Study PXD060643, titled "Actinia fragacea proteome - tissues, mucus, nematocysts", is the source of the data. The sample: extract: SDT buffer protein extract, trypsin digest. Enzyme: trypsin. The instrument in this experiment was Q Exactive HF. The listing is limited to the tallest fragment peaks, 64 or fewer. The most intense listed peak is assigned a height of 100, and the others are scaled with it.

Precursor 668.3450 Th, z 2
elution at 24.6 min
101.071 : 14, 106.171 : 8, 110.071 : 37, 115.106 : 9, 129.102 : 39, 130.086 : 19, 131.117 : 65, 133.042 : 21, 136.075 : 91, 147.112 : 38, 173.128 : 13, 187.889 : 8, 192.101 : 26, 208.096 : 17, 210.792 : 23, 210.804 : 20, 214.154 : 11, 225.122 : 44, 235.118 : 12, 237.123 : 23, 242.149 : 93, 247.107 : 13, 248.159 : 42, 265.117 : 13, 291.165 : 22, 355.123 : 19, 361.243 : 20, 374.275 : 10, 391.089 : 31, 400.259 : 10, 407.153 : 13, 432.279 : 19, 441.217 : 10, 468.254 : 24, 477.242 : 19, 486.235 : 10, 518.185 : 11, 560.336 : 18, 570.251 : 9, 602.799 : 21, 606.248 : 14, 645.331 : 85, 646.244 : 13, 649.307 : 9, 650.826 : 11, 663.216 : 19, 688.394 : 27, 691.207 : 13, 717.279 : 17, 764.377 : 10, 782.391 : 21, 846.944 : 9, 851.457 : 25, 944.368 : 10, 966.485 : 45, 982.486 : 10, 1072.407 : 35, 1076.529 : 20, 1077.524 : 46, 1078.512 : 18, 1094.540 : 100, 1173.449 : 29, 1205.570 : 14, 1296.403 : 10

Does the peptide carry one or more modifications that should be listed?
No, there is none to report.

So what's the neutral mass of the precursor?
From (m/z − 1.00728) × 2 we get 1334.675 Da.

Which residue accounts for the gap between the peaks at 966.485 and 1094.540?
Here the gap is 128.055, a match for glutamine (Q) with its residue mass of 128.059.

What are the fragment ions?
{"y1": 147.112, "y2": 248.159, "y3": 361.243, "y4": 432.279, "y5": 560.336, "y6": 688.394, "y7": 851.457, "y8": 966.485, "y9": 1094.540, "b2": 242.149, "y1-H2O": 129.102, "y1-NH3": 130.086, "y9-H2O": 1076.529, "y9-NH3": 1077.524, "y10-NH3": 1205.570, "y10-H2O^2": 602.799, "b2-NH3": 225.122, "a2": 214.154, "internal-QDY": 407.153, "imm(Q)": 101.071, "imm(Y)": 136.075}

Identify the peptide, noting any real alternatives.
LQQDYQQAITK (confidence 90%)

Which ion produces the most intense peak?
Peak at m/z 1094.540, assigned y9: the last 9 residues (QDYQQAITK), charge 1+.